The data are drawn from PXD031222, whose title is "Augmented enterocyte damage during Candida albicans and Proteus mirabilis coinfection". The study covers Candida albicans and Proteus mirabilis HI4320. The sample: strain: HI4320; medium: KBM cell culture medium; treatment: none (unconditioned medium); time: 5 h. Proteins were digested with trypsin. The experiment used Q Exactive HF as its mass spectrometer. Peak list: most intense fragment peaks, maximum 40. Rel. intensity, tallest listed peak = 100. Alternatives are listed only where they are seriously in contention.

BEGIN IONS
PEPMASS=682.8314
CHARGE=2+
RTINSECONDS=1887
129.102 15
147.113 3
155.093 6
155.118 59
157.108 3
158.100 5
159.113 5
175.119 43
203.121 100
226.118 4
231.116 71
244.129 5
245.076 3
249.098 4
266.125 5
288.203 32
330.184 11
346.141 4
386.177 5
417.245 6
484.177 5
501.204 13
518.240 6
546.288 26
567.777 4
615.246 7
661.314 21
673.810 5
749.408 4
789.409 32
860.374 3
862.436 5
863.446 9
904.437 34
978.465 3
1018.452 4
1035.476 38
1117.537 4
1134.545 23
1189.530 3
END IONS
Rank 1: VMVMDKDEEIR
Probability: 99%
Molecular formula: C56H97N15O20S2; Theoretical neutral mass: 1363.6476 Da; Mass error: +0.5 ppm; Explained intensity: 73%; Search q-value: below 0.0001; Protein: Glycine--tRNA ligase beta subunit (glyS, B4EZ95); Position in protein: 656-666
What each peak is:
- 157.108: y_1-H2O
- 175.119: y_1
- 203.121: a_2
- 231.116: b_2
- 244.129: internal-DK
- 245.076: internal-DE
- 288.203: y_2
- 330.184: b_3
- 346.141: internal-VMD
- 417.245: y_3
- 518.240: y_8^2+
- 546.288: y_4
- 567.777: y_9^2+
- 661.314: y_5
- 789.409: y_6
- 904.437: y_7
- 1018.452: y_8-NH3
- 1035.476: y_8
- 1134.545: y_9
Probable second peptide in the scan: RNDDNPFITDR (2+), giving b_3 386.177, b_4 501.204, b_5 615.246, y_7 862.436